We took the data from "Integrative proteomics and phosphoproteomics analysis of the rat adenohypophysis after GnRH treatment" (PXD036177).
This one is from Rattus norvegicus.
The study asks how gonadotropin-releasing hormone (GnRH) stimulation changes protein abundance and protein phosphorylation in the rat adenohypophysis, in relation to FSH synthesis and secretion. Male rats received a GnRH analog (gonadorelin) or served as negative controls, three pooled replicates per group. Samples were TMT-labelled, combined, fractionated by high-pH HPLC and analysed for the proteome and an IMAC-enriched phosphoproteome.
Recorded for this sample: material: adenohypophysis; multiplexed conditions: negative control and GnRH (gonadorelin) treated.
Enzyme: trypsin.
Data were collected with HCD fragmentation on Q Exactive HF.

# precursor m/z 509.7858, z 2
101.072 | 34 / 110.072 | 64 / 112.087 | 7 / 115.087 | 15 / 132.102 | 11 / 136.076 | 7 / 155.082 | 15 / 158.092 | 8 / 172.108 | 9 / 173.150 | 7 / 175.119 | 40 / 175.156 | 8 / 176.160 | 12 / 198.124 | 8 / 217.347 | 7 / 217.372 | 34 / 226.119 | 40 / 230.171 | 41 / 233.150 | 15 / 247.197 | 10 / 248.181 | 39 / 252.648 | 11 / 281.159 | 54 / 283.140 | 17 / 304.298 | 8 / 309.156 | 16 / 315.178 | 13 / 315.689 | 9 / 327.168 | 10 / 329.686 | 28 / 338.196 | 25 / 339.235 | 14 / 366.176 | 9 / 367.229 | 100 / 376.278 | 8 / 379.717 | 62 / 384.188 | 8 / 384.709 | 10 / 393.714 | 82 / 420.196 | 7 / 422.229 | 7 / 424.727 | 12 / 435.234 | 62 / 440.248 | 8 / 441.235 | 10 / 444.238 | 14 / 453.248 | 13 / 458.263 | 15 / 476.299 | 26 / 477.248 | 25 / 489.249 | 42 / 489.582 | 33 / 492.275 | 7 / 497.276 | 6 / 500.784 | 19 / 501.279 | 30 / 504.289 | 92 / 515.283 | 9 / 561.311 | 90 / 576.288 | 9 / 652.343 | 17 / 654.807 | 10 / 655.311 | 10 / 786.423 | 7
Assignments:
y1: 132.102
y2: 233.150
y4: 458.263
y5: 515.283
y6: 652.343
b1: 367.229
b2: 504.289
b3: 561.311
b4²⁺: 329.686
b5: 786.423
b5²⁺: 393.714
b6²⁺: 444.238
y4-H2O: 440.248
y4-NH3: 441.235
y5-H2O: 497.276
b5-H2O²⁺: 384.709
b6-H2O²⁺: 435.234
a1: 339.235
a2: 476.299
prec-H2O²⁺: 500.784
internal GP: 155.082
internal PQ-CO: 198.124
internal PQ: 226.119
internal GPQ: 283.140
internal PQT-H2O: 309.156
internal PQT: 327.168
internal GPQT: 384.188
Imm-Q: 101.072
Imm-H: 110.072
whole tag: 230.171
Proposed peptides:
1. (+229.16)-HHGPQTL (confident)
Formula: C42[13C]4H72N13[15N]O12
Error: +1.2 ppm
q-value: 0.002
Observed mass: 1017.557 Da
Peptide ends: one end was not made by the enzyme
Order not shown by the fragments: none